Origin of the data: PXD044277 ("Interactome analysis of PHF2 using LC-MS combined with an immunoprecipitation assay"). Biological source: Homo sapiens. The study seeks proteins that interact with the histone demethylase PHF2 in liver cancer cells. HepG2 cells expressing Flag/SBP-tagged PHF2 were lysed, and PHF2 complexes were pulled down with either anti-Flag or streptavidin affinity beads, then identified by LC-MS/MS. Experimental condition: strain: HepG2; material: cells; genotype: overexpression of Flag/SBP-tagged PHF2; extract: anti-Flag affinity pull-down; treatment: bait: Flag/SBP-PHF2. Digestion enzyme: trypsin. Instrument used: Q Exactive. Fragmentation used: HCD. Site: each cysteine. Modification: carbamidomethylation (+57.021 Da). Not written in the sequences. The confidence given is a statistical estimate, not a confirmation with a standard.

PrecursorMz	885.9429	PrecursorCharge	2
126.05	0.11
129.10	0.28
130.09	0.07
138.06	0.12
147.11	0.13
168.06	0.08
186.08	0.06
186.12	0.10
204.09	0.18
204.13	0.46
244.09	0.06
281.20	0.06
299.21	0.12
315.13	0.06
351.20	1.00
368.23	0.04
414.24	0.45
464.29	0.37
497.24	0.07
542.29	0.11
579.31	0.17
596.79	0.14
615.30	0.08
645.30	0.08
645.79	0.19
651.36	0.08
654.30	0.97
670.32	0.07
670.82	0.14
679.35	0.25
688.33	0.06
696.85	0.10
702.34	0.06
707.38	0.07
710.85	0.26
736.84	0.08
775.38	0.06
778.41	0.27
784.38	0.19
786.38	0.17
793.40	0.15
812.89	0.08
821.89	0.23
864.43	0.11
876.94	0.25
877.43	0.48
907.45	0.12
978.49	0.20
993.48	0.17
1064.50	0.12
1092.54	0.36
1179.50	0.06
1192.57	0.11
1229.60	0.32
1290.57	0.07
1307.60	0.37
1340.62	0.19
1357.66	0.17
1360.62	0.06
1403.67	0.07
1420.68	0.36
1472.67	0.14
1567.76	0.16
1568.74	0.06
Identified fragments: 147.11 -> y_1, 204.13 -> y_2, 351.20 -> y_3, 464.29 -> y_4, 579.31 -> y_5, 707.38 -> y_6, 778.41 -> y_7, 907.45 -> y_8, 978.49 -> y_9, 1092.54 -> y_10, 1229.60 -> y_11, 615.30 -> y_11^2, 1357.66 -> y_12, 1472.67 -> y_13, 736.84 -> y_13^2, 786.38 -> y_14^2, 821.89 -> y_15^2, 299.21 -> b_3, 414.24 -> b_4, 542.29 -> b_5, 679.35 -> b_6, 793.40 -> b_7, 864.43 -> b_8, 993.48 -> b_9, 497.24 -> b_9^2, 1192.57 -> b_11, 596.79 -> b_11^2, 1307.60 -> b_12, 654.30 -> b_12^2, 1420.68 -> b_13, 710.85 -> b_13^2, 1567.76 -> b_14, 784.38 -> b_14^2, 812.89 -> b_15^2, 129.10 -> y_1-18, 130.09 -> y_1-17, 186.12 -> y_2-18, 1340.62 -> y_12-17, 670.32 -> y_12-18^2, 670.82 -> y_12-17^2, 281.20 -> b_3-18, 775.38 -> b_7-18, 1290.57 -> b_12-17, 645.30 -> b_12-18^2, 645.79 -> b_12-17^2, 1403.67 -> b_13-17, 702.34 -> b_13-17^2, 651.36 -> a_6, 876.94 -> p-18^2, 877.43 -> p-17^2, 244.09 -> int(DQ), 315.13 -> int(NAE)
First choice: KAVDQHNAEAQDIFGK (99%)
PTMs: none
Chemical formula: C76H119N23O26
Monoisotopic mass: 1769.8697 Da
Bonds covered: 15 of 15
Protein: Kinesin-like protein KIF11 (KIF11, P52732)
Protein positions: 521-536
Protein's organism: Homo sapiens